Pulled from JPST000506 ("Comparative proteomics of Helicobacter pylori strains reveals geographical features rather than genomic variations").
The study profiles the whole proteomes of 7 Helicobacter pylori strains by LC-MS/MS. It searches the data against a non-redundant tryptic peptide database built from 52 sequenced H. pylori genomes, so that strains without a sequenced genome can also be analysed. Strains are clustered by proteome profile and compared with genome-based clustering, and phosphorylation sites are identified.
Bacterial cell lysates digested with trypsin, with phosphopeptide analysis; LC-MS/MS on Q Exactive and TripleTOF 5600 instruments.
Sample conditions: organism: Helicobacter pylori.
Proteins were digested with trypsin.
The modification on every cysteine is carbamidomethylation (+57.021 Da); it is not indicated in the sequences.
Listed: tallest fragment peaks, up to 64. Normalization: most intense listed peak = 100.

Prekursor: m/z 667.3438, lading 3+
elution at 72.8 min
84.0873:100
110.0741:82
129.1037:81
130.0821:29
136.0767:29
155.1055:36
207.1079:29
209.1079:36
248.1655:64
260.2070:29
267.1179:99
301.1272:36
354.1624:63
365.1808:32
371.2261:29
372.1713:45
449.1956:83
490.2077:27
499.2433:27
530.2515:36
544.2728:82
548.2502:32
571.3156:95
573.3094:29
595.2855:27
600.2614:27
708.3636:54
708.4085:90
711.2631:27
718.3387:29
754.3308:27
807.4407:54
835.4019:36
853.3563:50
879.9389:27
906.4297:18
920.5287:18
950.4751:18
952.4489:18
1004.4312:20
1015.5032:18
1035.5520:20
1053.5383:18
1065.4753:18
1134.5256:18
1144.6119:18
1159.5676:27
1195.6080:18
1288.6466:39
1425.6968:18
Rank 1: KIVAYHESGHAVISEMTK - probable, 90%
PTMs: none
Chemical formula: C88H142N24O27S
Calculated mass: 1999.0197 Da
Intensity explained: 25%
Cleavages seen: 8 of 17
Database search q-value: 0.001
Protein match: ATP-dependent zinc metalloprotease FtsH (ftsH, P71408)
Protein positions: 429-446
Species: Helicobacter pylori
Measured neutral mass: 1999.010 Da
Residues whose order the peaks leave open: K1-I2, V3-Y5, S8-A11, S14-M16, T17-K18
Assignments: immonium H at 110.0741; y1-H2O at 129.1037; immonium Y at 136.0767; y2 at 248.1655; y5 at 595.2855; y6 at 708.3636; y7 at 807.4407; y16^2+ at 879.9389; y11 at 1159.5676; y12 at 1288.6466; y13 at 1425.6968